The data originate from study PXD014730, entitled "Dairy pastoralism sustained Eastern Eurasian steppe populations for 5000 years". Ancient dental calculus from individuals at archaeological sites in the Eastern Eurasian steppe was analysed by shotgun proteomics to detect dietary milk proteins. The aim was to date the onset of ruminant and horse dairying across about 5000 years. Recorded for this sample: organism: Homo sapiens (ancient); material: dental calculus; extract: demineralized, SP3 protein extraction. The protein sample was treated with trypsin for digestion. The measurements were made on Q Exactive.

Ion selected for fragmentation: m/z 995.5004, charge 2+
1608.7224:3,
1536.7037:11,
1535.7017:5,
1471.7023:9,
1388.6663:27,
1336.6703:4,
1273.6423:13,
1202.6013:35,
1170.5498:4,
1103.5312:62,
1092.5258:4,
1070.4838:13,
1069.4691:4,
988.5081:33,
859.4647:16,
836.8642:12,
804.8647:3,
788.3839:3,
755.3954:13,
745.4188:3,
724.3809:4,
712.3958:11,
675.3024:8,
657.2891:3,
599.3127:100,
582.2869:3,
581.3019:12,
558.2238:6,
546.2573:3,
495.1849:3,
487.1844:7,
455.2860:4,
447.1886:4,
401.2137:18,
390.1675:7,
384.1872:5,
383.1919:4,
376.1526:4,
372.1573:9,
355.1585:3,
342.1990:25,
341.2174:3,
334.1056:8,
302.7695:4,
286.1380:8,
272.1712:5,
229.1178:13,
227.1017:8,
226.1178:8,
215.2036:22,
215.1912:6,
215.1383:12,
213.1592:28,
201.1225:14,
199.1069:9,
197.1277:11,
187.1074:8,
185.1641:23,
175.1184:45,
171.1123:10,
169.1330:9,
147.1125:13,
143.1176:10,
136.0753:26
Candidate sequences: {"IVELM[Oxidation]DAVDEFIPTPER": "99%"}
Mods: oxidation on M5 | Calculated monoisotopic mass: 1988.9765 Da | Precursor mass error: +4.9 ppm | Bond coverage: 13 of 16 | Neutral mass: 1988.986 Da
Ion assignments: 143.1176 = int(AV-CO) | 171.1123 = int(AV) | 175.1184 = y1 | 185.1641 = a2 | 199.1069 = int(PT) | 201.1225 = int(VE-CO) | 213.1592 = b2 | 227.1017 = int(PE) | 229.1178 = int(VE) | 286.1380 = int(DAV) | 334.1056 = int(M[Oxidation]DA) | 342.1990 = b3 | 372.1573 = int(ELM[Oxidation]-H2O) | 376.1526 = int(LM[Oxidation]D) | 384.1872 = y3-NH3 | 390.1675 = int(ELM[Oxidation]) | 401.2137 = y3 | 447.1886 = int(LM[Oxidation]DA) | 455.2860 = b4 | 581.3019 = y5-H2O | 582.2869 = y5-NH3 | 599.3127 = y5 | 712.3958 = y6 | 724.3809 = b7-CH4SO | 788.3839 = b7 | 859.4647 = y7 | 988.5081 = y8 | 1103.5312 = y9 | 1202.6013 = y10 | 1273.6423 = y11 | 1388.6663 = y12 | 1471.7023 = y13-CH4SO | 1535.7017 = y13